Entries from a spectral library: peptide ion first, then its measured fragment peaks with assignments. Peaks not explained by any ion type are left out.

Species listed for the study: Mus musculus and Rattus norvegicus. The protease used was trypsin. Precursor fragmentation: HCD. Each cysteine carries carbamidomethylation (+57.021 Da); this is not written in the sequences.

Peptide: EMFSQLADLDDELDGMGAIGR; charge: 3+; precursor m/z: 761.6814
peak 101.071 / 112 Imm-Q
peak 102.055 / 155 a1
peak 104.053 / 103 Imm-M
peak 120.081 / 575 Imm-F
peak 175.119 / 242 y1
peak 201.123 / 131 internal DL-CO
peak 229.117 / 135 internal DL
peak 231.060 / 96 internal DD
peak 232.140 / 363 y2
peak 245.077 / 138 internal DE
peak 261.091 / 122 b2
peak 344.145 / 141 internal DLD
peak 345.224 / 201 y3
peak 360.102 / 94 internal DDE
peak 390.148 / 98 b3-H2O
peak 416.260 / 171 y4
peak 473.282 / 822 y5
peak 604.318 / 199 y6
peak 605.235 / 114 b5-H2O
peak 623.252 / 96 b5
peak 661.344 / 933 y7
peak 718.317 / 168 b6-H2O
peak 736.331 / 166 b6
peak 776.369 / 999 y8
peak 889.453 / 382 y9
peak 922.395 / 95 b8
ID confidence: 0.99

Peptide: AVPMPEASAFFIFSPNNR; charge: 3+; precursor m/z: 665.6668
peak 104.053 / 32 Imm-M
peak 120.081 / 999 Imm-F
peak 143.118 / 218 a2
peak 153.102 / 50 b2-H2O
peak 171.112 / 105 b2
peak 175.119 / 67 y1
peak 201.105 / 96 internal PM-CO
peak 207.112 / 43 internal FS-CO
peak 227.102 / 56 internal PE
peak 229.099 / 67 internal PM
peak 233.164 / 81 internal FI-CO
peak 235.108 / 34 internal FS
peak 250.632 / 73 y4^2
peak 261.159 / 46 internal FI
peak 268.165 / 33 b3
peak 298.139 / 112 internal PEA
peak 455.196 / 40 internal PMPE
peak 456.208 / 46 internal PEASA
peak 483.227 / 44 y4-NH3
peak 500.256 / 351 y4
peak 526.233 / 46 internal PMPEA
peak 587.288 / 402 y5
peak 603.275 / 45 internal PEASAF
peak 613.263 / 33 internal PMPEAS
peak 734.356 / 692 y6
peak 847.440 / 207 y7
peak 994.508 / 103 y8
peak 1141.575 / 45 y9
ID confidence: 0.99

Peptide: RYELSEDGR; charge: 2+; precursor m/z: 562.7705
peak 102.055 / 67 Imm-E
peak 112.087 / 57 Imm-R-NH3
peak 136.075 / 57 Imm-Y
peak 157.108 / 72 y1-H2O
peak 158.092 / 119 y1-NH3
peak 175.119 / 177 y1
peak 232.140 / 999 y2
peak 347.164 / 73 y3
peak 449.214 / 65 b3
peak 553.769 / 75 precursor-H2O^2
peak 554.256 / 340 precursor-NH3^2
peak 676.324 / 79 y6
peak 778.371 / 78 b6
peak 876.370 / 129 b7-NH3
peak 893.397 / 578 b7
peak 950.416 / 45 b8
peak 968.434 / 121 y8
ID confidence: 0.99

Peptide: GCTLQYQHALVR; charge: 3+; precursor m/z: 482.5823
peak 101.071 / 614 Imm-Q
peak 110.071 / 615 Imm-H
peak 136.075 / 999 Imm-Y
peak 175.119 / 748 y1
peak 218.059 / 276 b2
peak 298.187 / 215 y5^2
peak 443.747 / 216 y7^2
peak 458.310 / 376 y4
peak 499.264 / 672 y8-NH3^2
peak 557.246 / 188 internal QYQH
peak 564.319 / 230 y9^2
peak 595.367 / 528 y5
peak 723.428 / 355 y6
peak 886.485 / 505 y7
peak 1014.552 / 249 y8
ID confidence: 0.99